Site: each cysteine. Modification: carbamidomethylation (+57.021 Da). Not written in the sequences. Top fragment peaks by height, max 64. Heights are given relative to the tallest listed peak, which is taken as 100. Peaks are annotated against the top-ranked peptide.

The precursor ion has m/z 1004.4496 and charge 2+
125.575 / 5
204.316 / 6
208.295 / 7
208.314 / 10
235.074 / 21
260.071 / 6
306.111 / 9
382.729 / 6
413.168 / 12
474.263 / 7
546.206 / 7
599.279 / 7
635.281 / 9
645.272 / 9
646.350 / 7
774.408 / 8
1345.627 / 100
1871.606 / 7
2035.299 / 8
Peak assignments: b2 235.074 | b3 306.111 | y4 474.263 | b8-CH4SO 599.279 | y6 646.350 | y7 774.408 | y12 1345.627
Likeliest peptide: SM[+15.9949]ASGGGVPTDEEQATGLER
Estimated confidence: strong
Modified residues: oxidation on M2
Molecular formula: C79H130N24O35S
Share of listed intensity explained: 63%
Cleavages seen: 6 of 19
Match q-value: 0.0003
Taxon: Homo sapiens
Order not shown by the fragments: S1-M2, S4-V8, P9-E13, A15-T16, G17-R20

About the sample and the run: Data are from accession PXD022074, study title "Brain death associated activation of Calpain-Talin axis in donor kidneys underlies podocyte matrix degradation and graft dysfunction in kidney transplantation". Organism: Homo sapiens. Sample details: run type: fraction series; material: kidney cortex biopsy, pooled; fraction: gel slice 23. The digesting enzyme was trypsin. Instrument | Q Exactive HF.